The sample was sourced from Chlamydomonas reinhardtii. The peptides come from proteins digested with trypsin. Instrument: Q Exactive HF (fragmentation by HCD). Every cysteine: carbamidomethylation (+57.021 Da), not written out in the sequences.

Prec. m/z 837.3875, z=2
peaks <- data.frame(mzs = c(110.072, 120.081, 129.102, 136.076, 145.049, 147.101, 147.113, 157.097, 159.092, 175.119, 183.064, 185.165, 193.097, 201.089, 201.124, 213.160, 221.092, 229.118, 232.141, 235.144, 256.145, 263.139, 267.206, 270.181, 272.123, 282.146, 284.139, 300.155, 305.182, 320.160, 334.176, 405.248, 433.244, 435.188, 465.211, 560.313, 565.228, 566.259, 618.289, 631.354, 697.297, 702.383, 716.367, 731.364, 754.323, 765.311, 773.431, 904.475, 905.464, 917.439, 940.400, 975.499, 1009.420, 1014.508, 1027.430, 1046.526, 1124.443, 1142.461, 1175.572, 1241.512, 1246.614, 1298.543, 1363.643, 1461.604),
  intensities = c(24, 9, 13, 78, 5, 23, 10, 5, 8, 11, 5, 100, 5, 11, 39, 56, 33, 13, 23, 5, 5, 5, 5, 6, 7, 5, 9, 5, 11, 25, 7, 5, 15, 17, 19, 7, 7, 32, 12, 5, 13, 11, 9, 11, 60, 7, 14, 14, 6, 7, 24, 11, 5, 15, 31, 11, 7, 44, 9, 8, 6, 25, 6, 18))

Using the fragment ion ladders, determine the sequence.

A precursor at m/z 837.3875 with charge 2+ means a neutral mass of 1672.760 Da.

Starting from water plus a proton (19.018), the y series reads from the C-terminus:
y1 147.113: +128.095 = K
y3 305.182: +158.069 = maybe A + S, or G + T; order not shown
y4 465.211: +160.029 = C(+57.02)
y5 566.259: +101.048 = T
y6 697.297: +131.038 = M
y7 754.323: +57.026 = G
y8 940.400: +186.077 = W
y9 1027.430: +87.030 = S
y10 1142.461: +115.031 = D
y11 1241.512: +99.051 = V
y12 1298.543: +57.031 = G
y13 1461.604: +163.061 = Y
Step from the final y ion to the whole peptide (MH+): 212.16 = maybe L/I + V; order not shown

We read the b series from the N-terminus, starting from a proton (1.007):
b2 213.160: +212.153 = maybe L/I + V; order not shown
b4 433.244: +220.084 = maybe G + Y; order not shown

Sequence with mass gaps: [212.153 Da]YGVDSWGMTC[158.069 Da]K.

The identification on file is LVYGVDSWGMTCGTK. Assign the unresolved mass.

LV weighs 212.152, for the gap of 212.153.
GT weighs 158.069, for the gap of 158.069.
Total: 1672.759 Da calculated, 1672.760 Da from the precursor.

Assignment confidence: secure, 99%
Fragment ions:
y1-H2O	129.102
Imm-Y	136.076
y1	147.113
internal GV	157.097
Imm-W	159.092
a2	185.165
internal YG-CO	193.097
b2	213.160
internal YG	221.092
internal VY-CO	235.144
internal VY	263.139
internal GVD	272.123
y3	305.182
internal VYG	320.160
a4	405.248
b4	433.244
internal YGVD	435.188
y4	465.211
y5	566.259
y6	697.297
b7-H2O	716.367
y7	754.323
y8	940.400
y9-H2O	1009.420
y9	1027.430
y10-H2O	1124.443
y10	1142.461
y11	1241.512
y12	1298.543
y13	1461.604